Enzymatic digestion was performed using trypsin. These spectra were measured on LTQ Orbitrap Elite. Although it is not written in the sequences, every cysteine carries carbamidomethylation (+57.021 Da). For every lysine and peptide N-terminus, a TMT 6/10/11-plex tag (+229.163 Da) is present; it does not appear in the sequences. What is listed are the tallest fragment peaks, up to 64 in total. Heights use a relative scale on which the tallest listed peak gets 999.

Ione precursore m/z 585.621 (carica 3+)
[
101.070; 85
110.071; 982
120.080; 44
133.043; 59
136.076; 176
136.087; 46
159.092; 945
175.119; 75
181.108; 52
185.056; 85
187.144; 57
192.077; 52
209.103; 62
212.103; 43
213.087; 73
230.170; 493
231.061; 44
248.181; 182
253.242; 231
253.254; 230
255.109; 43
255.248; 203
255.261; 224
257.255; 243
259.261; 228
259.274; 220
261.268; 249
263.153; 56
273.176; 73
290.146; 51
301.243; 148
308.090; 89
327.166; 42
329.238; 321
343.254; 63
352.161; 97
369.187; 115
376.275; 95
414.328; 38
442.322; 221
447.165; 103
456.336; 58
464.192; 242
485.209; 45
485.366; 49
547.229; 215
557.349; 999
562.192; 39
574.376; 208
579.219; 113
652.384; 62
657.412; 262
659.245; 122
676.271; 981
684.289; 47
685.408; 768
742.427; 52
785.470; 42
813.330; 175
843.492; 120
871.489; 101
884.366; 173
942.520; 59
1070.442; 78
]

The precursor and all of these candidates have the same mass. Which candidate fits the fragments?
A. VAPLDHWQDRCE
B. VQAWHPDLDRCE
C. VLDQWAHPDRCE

Chosen: C (VLDQWAHPDRCE). b and y ions matched: 4 for A, 4 for B and 13 for C.

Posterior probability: 0.99
Ions assigned:
- immonium Q, 101.070
- immonium H, 110.071
- immonium C(cam), 133.043
- immonium W, 159.092
- internal-AH-CO, 181.108
- internal-AH, 209.103
- internal-PD, 213.087
- cleaved tag, 230.170
- a_1, 301.243
- y_2, 308.090
- b_1, 329.238
- internal-PDR, 369.187
- a_2, 414.328
- b_2, 442.322
- y_3-NH3, 447.165
- y_3, 464.192
- b_3, 557.349
- y_4-NH3, 562.192
- y_4, 579.219
- a_4, 657.412
- y_5-NH3, 659.245
- y_5, 676.271
- b_4, 685.408
- y_6, 813.330
- a_5, 843.492
- b_5, 871.489
- y_7, 884.366
- b_6, 942.520
- y_8, 1070.442